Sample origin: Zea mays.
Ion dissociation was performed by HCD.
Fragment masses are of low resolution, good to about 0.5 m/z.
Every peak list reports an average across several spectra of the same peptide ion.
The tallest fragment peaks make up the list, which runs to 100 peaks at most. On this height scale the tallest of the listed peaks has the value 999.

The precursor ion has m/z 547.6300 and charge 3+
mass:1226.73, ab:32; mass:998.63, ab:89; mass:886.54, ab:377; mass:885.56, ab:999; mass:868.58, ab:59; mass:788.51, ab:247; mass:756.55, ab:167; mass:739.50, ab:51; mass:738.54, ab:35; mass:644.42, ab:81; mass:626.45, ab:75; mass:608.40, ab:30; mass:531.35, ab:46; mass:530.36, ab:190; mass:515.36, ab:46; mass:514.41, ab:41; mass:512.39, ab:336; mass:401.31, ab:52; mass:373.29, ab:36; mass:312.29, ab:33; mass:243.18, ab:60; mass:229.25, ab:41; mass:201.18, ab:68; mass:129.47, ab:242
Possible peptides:
#1 KNTADILPFEHVTR (99%)
Modifications: none; Elemental formula: C73H117N21O22; Theoretical neutral mass: 1639.8682 Da; Intensity explained: 80%; Bonds covered: 7 of 13
Peaks accounted for: 243.18 -> b2, 512.39 -> y4, 530.36 -> b5, 531.35 -> b5 M+1, 626.45 -> b6-NH3, 738.54 -> b7-H2O, 739.50 -> b7-NH3, 756.55 -> b7, 788.51 -> y6, 868.58 -> y7-NH3, 885.56 -> y7, 886.54 -> y7 M+1, 998.63 -> y8, 1226.73 -> y10